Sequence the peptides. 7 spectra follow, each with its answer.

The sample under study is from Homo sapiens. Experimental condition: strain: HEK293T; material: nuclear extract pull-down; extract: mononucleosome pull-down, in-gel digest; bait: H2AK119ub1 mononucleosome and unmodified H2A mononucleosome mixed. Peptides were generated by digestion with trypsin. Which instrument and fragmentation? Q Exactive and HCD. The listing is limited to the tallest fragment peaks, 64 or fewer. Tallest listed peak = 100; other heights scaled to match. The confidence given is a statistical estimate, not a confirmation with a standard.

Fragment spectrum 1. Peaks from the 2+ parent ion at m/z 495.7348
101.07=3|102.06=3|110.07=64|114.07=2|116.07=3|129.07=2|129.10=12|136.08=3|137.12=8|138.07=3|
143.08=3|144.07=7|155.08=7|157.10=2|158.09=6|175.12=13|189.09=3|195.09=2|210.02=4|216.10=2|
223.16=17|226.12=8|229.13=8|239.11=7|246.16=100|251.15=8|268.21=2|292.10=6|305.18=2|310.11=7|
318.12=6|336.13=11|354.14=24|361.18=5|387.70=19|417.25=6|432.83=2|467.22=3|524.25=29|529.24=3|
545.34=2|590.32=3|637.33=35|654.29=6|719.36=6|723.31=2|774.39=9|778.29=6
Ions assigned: y2 at 246.16, immonium H at 110.07, y5 at 637.33, y4 at 524.25, b3 at 354.14, y6++ at 387.70, internal HI-CO at 223.16, y1 at 175.12, b3-H2O at 336.13, y6 at 774.39, internal HI at 251.15, y2-NH3 at 229.13, internal TH at 239.11, y1-NH3 at 158.09, y3 at 361.18, b4 at 467.22, immonium Y at 136.08, a2 at 189.09, internal HIYD at 529.24
Interpretation: DTHIYDAR
Posterior probability: 99%
Modified residues: none
Species: Homo sapiens

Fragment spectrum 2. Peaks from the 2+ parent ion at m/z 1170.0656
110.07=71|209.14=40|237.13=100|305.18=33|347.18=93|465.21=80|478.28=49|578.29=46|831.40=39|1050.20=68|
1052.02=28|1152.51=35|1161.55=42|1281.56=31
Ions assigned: b2 at 237.13, b3-H2O at 347.18, y4 at 465.21, immonium H at 110.07, b4 at 478.28, y5 at 578.29, precursor-NH3++ at 1161.55, a2 at 209.14, b7 at 831.40, y10 at 1152.51, y3 at 305.18, y11 at 1281.56, y18++ at 1052.02
Interpretation: HVQLTHDKVEAQSC[+57.0215]QLC[+57.0215]GTK
Posterior probability: 90%
Modified residues: carbamidomethylation on C14 and carbamidomethylation on C17
Species: Homo sapiens

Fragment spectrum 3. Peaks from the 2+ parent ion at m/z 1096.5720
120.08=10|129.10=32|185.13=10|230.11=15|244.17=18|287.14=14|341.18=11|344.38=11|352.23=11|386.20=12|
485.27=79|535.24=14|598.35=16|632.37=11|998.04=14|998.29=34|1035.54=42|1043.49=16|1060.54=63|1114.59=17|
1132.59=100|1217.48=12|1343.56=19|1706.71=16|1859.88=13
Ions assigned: y11 at 1132.59, y5 at 485.27, b10 at 1060.54, y10 at 1035.54, y1-H2O at 129.10, y2 at 244.17, y11-H2O at 1114.59, y6 at 598.35, b5 at 632.37, b3-H2O at 352.23
Interpretation: KLQVYEGGGQPPPQDLPGSPK
Posterior probability: 90%
Modified residues: none
Species: Homo sapiens

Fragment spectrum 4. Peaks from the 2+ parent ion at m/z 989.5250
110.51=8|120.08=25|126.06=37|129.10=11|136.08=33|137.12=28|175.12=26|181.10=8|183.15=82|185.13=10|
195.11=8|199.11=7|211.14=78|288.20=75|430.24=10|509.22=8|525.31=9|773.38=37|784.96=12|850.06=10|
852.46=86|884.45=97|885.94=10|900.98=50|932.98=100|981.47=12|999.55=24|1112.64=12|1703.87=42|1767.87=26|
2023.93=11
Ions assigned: y17++ at 932.98, y16++ at 884.45, y16-CH4SO++ at 852.46, a2 at 183.15, b2 at 211.14, y2 at 288.20, y17-CH4SO++ at 900.98, y7 at 773.38, y1 at 175.12, y9 at 999.55, y10 at 1112.64, internal PP at 195.11
Interpretation: IPPPAM[+15.9949]NEIILGANQDIR
Posterior probability: 90%
Modified residues: oxidation on M6
Species: Homo sapiens

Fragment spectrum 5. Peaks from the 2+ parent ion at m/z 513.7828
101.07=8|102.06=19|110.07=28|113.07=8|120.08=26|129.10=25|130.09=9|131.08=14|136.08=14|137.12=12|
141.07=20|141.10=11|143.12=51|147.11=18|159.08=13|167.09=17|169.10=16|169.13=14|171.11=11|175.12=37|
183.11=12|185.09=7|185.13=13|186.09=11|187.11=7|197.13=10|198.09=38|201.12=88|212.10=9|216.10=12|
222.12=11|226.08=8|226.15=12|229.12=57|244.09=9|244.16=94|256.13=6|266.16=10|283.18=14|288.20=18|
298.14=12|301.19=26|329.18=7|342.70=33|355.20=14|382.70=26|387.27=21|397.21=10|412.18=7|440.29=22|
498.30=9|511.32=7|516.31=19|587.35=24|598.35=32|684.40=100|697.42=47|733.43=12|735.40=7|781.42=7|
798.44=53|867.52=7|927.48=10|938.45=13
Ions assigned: y6 at 684.40, a2 at 201.12, b2 at 229.12, y7 at 798.44, y1 at 175.12, y6++ at 342.70, y5 at 587.35, y3 at 387.27, y4 at 516.31, immonium E at 102.06, y2 at 288.20, internal PAE at 298.14, internal PAEV at 397.21, y8 at 927.48, y4-H2O at 498.30, y7-NH3 at 781.42, internal ENPA at 412.18
Interpretation: VENPAEVIR
Posterior probability: 99%
Modified residues: none
Species: Homo sapiens

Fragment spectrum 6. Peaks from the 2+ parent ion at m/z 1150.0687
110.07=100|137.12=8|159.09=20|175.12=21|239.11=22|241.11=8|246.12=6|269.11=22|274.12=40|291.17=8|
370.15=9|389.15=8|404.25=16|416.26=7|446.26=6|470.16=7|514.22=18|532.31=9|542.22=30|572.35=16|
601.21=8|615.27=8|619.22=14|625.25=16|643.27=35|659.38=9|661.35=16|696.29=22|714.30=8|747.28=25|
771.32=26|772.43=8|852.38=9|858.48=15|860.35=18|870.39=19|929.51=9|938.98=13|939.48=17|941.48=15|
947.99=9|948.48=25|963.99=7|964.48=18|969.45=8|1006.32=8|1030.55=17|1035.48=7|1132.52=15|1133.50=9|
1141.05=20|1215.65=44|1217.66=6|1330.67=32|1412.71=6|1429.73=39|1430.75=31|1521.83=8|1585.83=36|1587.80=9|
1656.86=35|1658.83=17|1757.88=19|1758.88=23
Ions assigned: immonium H at 110.07, y13 at 1215.65, b2 at 274.12, y15 at 1429.73, y17 at 1585.83, y18 at 1656.86, b5 at 643.27, y14 at 1330.67, b4 at 542.22, b7 at 771.32, internal MH at 269.11, internal HT at 239.11, b6-H2O at 696.29, y1 at 175.12, immonium W at 159.09, precursor-H2O++ at 1141.05, b8 at 870.39, a4 at 514.22, y20-NH3++ at 939.48, y11 at 1030.55, y6 at 572.35, b5-H2O at 625.25, y9 at 858.48, y20-H2O++ at 938.98, y7 at 659.38, internal MHT at 370.15, b8-H2O at 852.38, y20++ at 947.99, y10 at 929.51, internal MH-CO at 241.11, b6 at 714.30, a5 at 615.27, b9 at 969.45, y4 at 416.26, y15-NH3 at 1412.71, a2 at 246.12
Interpretation: SWMHTAGVVDANTAAQSGVGLAR
Posterior probability: 99%
Modified residues: none
Species: Homo sapiens

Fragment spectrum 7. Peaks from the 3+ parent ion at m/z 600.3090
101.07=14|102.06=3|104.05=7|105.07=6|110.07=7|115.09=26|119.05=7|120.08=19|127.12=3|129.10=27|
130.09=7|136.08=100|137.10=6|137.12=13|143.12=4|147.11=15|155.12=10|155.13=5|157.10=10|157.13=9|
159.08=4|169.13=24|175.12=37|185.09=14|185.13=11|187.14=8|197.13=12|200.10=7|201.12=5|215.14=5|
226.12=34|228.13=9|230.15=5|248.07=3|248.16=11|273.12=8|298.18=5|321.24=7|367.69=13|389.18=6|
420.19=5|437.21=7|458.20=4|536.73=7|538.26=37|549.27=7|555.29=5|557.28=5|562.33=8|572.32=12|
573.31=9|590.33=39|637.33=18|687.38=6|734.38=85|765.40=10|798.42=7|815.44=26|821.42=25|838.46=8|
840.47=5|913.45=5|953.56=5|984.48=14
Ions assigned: immonium Y at 136.08, y6 at 734.38, b5 at 590.33, y1 at 175.12, y4 at 538.26, internal PQ at 226.12, b7 at 815.44, y7 at 821.42, internal PV-CO at 169.13, immonium F at 120.08, y5 at 637.33, internal SP at 185.09, immonium Q at 101.07, y8 at 984.48, y6++ at 367.69, internal PV at 197.13, b5-H2O at 572.32, internal SP-CO at 157.10, a5 at 562.33, y2-NH3 at 273.12, y3 at 437.21, b7-NH3 at 798.42, internal PQY at 389.18, b6 at 687.38, internal SLP at 298.18, y3-NH3 at 420.19, internal SL at 201.12
Interpretation: KFNSLPQYSPVTFDR
Posterior probability: 99%
Modified residues: none
Species: Homo sapiens